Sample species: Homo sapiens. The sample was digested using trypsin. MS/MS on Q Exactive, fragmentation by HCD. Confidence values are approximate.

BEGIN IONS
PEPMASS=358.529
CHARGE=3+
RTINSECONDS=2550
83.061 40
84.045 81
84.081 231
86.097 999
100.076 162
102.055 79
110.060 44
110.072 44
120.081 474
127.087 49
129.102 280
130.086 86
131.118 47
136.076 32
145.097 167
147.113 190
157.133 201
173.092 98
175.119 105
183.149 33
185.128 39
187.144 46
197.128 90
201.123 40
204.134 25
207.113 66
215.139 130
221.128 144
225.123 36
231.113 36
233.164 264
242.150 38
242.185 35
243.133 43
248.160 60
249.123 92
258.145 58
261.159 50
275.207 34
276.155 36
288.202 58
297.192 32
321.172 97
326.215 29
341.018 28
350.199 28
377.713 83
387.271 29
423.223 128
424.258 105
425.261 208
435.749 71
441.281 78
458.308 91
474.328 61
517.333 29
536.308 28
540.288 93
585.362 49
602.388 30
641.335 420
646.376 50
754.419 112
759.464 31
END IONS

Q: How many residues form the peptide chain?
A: Length: 9 residues.

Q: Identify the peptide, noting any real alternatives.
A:
#1 ATFITDHIR (prob. 99%)

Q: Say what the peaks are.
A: immonium L/I at 86.097, immonium H at 110.072, immonium F at 120.081, a2 at 145.097, b2 at 173.092, y1 at 175.119, int IT-CO at 187.144, int IT-H2O at 197.128, int IT at 215.139, int TF-CO at 221.128, int TF-H2O at 231.113, int FI-CO at 233.164, int TF at 249.123, int FI at 261.159, y2 at 288.202, y5++ at 321.172, y6++ at 377.713, y3 at 425.261, y4 at 540.288, y5 at 641.335, y6 at 754.419